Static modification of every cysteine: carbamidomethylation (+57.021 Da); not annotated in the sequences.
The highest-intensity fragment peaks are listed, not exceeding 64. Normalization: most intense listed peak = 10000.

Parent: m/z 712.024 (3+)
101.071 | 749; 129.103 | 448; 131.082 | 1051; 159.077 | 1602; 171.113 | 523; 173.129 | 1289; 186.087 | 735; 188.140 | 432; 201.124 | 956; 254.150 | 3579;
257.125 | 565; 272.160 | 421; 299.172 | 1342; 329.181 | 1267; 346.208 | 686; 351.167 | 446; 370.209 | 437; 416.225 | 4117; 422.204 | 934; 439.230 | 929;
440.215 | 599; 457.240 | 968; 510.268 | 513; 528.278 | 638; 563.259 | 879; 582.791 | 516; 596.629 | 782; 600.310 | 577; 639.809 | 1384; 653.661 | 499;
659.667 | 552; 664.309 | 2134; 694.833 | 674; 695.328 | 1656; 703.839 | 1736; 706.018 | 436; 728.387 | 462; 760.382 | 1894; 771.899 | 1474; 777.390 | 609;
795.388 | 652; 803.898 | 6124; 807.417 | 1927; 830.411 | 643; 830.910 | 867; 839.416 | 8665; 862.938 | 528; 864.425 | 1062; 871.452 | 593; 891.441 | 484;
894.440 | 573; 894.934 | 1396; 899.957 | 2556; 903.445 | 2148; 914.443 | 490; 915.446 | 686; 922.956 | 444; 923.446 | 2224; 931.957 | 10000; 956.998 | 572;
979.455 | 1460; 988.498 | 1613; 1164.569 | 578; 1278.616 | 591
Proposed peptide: ASLGQASIQNGKDSLTM[+15.9949]PGSR - 0.99
Mods: oxidation on M17
Intensity explained: 91%
Bonds covered: 15 of 20
Peaks accounted for: 101.07 -> immonium Q, 131.08 -> a2, 159.08 -> b2, 171.11 -> internal-LG, 173.13 -> internal-SL-CO, 186.09 -> internal-GQ, 201.12 -> internal-SL, 254.15 -> b3-H2O, 257.13 -> internal-GQA, 272.16 -> b3, 299.17 -> internal-LGQ, 329.18 -> b4, 370.21 -> internal-LGQA, 416.23 -> y4, 439.23 -> b5-H2O, 440.22 -> b5-NH3, 457.24 -> b5, 510.27 -> b6-H2O, 528.28 -> b6, 563.26 -> y5, 582.79 -> y11²⁺, 600.31 -> y6-CH4SO, 639.81 -> y12²⁺, 664.31 -> y6, 694.83 -> y13-H2O²⁺, 695.33 -> y13-NH3²⁺, 703.84 -> y13²⁺, 706.02 -> precursor-H2O³⁺, 728.39 -> y14-CH4SO²⁺, 760.38 -> y14²⁺, 771.90 -> y15-CH4SO²⁺, 777.39 -> y7, 795.39 -> y15-NH3²⁺, 803.90 -> y15²⁺, 807.42 -> y16-CH4SO²⁺, 830.41 -> y16-H2O²⁺, 830.91 -> y16-NH3²⁺, 839.42 -> y16²⁺, 864.43 -> y8, 894.44 -> y17-H2O²⁺, 894.93 -> y17-NH3²⁺, 899.96 -> y18-CH4SO²⁺, 903.45 -> y17²⁺, 922.96 -> y18-H2O²⁺, 923.45 -> y18-NH3²⁺, 931.96 -> y18²⁺, 979.46 -> y9, 988.50 -> y19²⁺, 1164.57 -> y11, 1278.62 -> y12

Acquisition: This one is from Homo sapiens. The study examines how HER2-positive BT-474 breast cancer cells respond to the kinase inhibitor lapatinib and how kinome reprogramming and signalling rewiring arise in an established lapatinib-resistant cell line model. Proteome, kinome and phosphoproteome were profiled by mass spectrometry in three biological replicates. Conditions of this sample: material: cultured breast cancer cells. Peptides were generated by digestion with trypsin. Fragmentation method: HCD.